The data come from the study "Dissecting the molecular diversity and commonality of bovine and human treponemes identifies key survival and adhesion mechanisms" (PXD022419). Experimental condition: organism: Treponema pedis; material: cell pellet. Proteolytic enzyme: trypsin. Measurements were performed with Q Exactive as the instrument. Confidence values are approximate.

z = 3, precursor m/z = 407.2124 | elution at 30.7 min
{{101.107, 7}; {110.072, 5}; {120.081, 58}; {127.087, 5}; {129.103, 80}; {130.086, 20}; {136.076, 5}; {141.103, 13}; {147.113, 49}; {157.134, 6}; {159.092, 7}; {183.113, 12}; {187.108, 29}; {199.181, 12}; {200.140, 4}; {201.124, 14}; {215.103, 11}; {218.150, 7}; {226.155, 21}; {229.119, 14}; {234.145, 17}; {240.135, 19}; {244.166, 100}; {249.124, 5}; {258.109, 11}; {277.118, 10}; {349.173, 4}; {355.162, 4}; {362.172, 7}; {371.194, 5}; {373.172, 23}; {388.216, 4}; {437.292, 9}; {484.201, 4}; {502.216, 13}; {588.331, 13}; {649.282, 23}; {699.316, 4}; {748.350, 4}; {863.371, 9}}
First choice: LDVFEKEDPK, 90%
Formula: C55H86N12O19
Cleavages seen: 3 of 9
Neutral mass: 1218.615 Da
Order not shown by the fragments: L1-D2, V3-D8
Ions assigned:
- 101.11: K immonium
- 120.08: F immonium
- 129.10: y1-18
- 130.09: y1-17
- 147.11: y1
- 201.12: a2
- 226.16: y2-18
- 229.12: b2
- 244.17: y2
- 355.16: int KED-18
- 362.17: int DVF
- 373.17: int KED
- 502.22: int EKED